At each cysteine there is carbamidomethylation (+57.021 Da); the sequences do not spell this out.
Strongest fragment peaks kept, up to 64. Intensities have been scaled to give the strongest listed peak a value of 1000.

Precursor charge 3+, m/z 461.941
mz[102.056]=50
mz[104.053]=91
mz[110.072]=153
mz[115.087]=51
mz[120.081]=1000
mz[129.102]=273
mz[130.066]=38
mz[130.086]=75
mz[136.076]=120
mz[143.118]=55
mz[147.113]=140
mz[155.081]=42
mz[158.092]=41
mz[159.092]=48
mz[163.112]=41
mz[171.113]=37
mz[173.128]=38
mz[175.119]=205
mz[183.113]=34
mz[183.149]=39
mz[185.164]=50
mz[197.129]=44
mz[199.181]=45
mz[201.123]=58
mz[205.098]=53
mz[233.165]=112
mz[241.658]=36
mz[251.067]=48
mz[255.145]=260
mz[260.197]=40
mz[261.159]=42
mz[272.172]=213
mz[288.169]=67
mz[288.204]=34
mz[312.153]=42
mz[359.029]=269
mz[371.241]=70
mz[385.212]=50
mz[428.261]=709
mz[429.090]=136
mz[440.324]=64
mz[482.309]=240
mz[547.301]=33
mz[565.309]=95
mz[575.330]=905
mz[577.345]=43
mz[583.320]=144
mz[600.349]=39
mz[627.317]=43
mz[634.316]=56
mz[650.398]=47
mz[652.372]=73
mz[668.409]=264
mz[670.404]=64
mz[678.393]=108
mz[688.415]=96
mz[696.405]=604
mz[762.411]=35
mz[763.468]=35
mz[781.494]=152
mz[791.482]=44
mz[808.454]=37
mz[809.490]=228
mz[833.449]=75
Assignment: EVRPTLIFGVPR (confidence 0.99)
PTMs: none
Molecular formula: C64H106N18O16
Theoretical neutral mass: 1382.8034 Da
Intensity explained: 66%
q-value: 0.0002
Observed mass: 1382.801 Da
Residues the ladder does not order: E1-T5
Marked peaks: [(120.081, "imm(F)"), (575.330, "y5"), (428.261, "y4"), (696.405, "b6"), (668.409, "a6"), (255.145, "y2-NH3"), (809.490, "b7"), (272.172, "y2"), (175.119, "y1"), (781.494, "a7"), (583.320, "b5"), (233.165, "internal-IF-CO"), (678.393, "b6-H2O"), (688.415, "y6"), (565.309, "b5-H2O"), (371.241, "y3"), (288.169, "y5 2+"), (201.123, "a2"), (205.098, "internal-FG"), (102.056, "a1"), (791.482, "b7-H2O"), (197.129, "internal-VP"), (261.159, "internal-IF"), (158.092, "y1-NH3")]

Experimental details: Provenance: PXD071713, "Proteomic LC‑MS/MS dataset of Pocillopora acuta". The analysed material came from Pocillopora acuta. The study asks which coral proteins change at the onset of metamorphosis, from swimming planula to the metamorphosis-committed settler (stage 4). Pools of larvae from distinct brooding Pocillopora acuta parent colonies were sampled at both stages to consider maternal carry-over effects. Sample details: material: whole larvae (pool of 10); time: stage 4 settler. Digest: trypsin. Acquisition: HCD on Q Exactive HF.